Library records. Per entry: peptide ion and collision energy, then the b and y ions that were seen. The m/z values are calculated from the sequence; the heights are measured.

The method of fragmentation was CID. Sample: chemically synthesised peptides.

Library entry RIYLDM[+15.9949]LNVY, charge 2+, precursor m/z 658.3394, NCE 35
281.150 2 y2
433.256 1 b3
518.268 16 b8^2+
546.340 4 b4
567.802 100 b9^2+
770.339 1 y6
808.402 2 b6
921.486 4 b7
1035.529 9 b8
1134.598 4 b9

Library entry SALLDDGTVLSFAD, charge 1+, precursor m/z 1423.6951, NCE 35
439.182 3 y4
500.271 4 b5
552.266 4 y5
615.298 4 b6
651.335 8 y6
672.320 4 b7
752.383 3 y7
773.368 13 b8
809.404 24 y8
872.436 72 b9
924.431 10 y9
985.520 69 b10
1039.458 8 y10
1072.552 54 b11
1152.542 17 y11
1219.620 46 b12
1265.626 17 y12
1290.658 100 b13

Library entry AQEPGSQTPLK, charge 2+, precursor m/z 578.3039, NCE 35
200.103 19 b2
329.146 37 b3
357.250 8 y3
414.235 3 y8^2+
458.297 8 y4
478.756 10 y9^2+
483.220 1 b5
542.785 2 y10^2+
570.252 14 b6
586.356 2 y5
673.388 1 y6
698.310 3 b7
730.409 3 y7
799.358 5 b8
827.462 100 y8
956.505 30 y9
1009.495 2 b10

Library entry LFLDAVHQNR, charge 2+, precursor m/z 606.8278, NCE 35
175.119 2 y1
261.160 23 b2
289.162 9 y2
327.178 3 y5^2+
362.696 8 y6^2+
374.244 4 b3
417.220 39 y3
420.210 13 y7^2+
476.752 80 y8^2+
489.271 14 b4
519.772 2 b9^2+
550.286 38 y9^2+
554.279 100 y4
560.308 11 b5
653.348 37 y5
659.376 11 b6
724.385 43 y6
796.435 26 b7
839.412 50 y7
924.494 12 b8
952.496 41 y8
1038.537 6 b9

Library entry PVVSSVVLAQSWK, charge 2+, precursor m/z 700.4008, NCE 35
197.128 2 b2
296.197 20 b3
333.192 8 y2
383.229 15 b4
420.224 37 y3
470.261 10 b5
548.283 39 y4
552.806 4 y10^2+
569.329 25 b6
602.340 5 y11^2+
619.320 71 y5
651.874 2 y12^2+
668.398 32 b7
732.404 58 y6
781.482 24 b8
831.472 100 y7
852.519 31 b9
930.541 38 y8
980.578 27 b10
1017.573 32 y9
1067.609 10 b11
1104.605 68 y10
1203.673 82 y11
1253.689 5 b12
1302.742 4 y12

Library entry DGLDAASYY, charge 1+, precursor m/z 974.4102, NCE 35
345.145 1 y2
401.167 2 b4
472.204 5 b5
503.214 4 y4
543.241 30 b6
574.251 5 y5
630.273 31 b7
689.278 4 y6
793.336 100 b8
802.362 2 y7

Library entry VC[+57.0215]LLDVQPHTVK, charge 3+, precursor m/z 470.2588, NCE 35
147.113 1 y1
242.648 14 y4^2+
246.181 1 y2
260.106 29 b2
291.174 7 y5^2+
347.229 4 y3
355.203 2 y6^2+
373.190 13 b3
404.737 25 y7^2+
462.251 12 y8^2+
484.288 1 y4
486.274 3 b4
518.793 27 y9^2+
575.335 100 y10^2+
581.341 55 y5
582.298 15 b10^2+
601.301 24 b5
631.832 1 b11^2+
655.350 44 y11^2+
700.370 8 b6
709.399 6 y6
808.468 3 y7
828.428 1 b7
923.495 6 y8

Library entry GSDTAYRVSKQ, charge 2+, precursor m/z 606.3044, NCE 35
260.088 5 b3
275.171 11 y2
309.190 2 y5^2+
361.135 11 b4
362.203 11 y3
425.706 8 b8^2+
432.173 12 b5
461.272 11 y4
469.222 20 b9^2+
476.764 49 y8^2+
533.270 31 b10^2+
534.278 57 y9^2+
577.794 16 y10^2+
595.236 11 b6
617.373 21 y5
751.337 23 b7
780.436 47 y6
850.405 36 b8
851.473 45 y7
937.437 50 b9
952.521 8 y8
1065.532 100 b10
1067.548 10 y9

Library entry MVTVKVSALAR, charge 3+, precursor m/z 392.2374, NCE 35
231.116 17 b2
246.156 2 y2
308.692 1 y6^2+
329.701 1 b6^2+
332.164 1 b3
359.240 2 y3
372.740 6 y7^2+
422.274 4 y8^2+
430.277 2 y4
431.232 1 b4
465.278 2 b9^2+
472.798 100 y9^2+
517.309 3 y5
522.332 23 y10^2+
559.327 2 b5

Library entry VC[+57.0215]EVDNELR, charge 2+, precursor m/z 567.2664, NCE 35
175.119 2 y1
260.106 28 b2
288.203 9 y2
389.149 23 b3
417.246 5 y3
488.217 12 b4
517.732 43 y8^2+
531.289 14 y4
603.244 6 b5
646.315 33 y5
745.384 42 y6
846.330 4 b7
874.427 100 y7
959.414 3 b8
1034.457 3 y8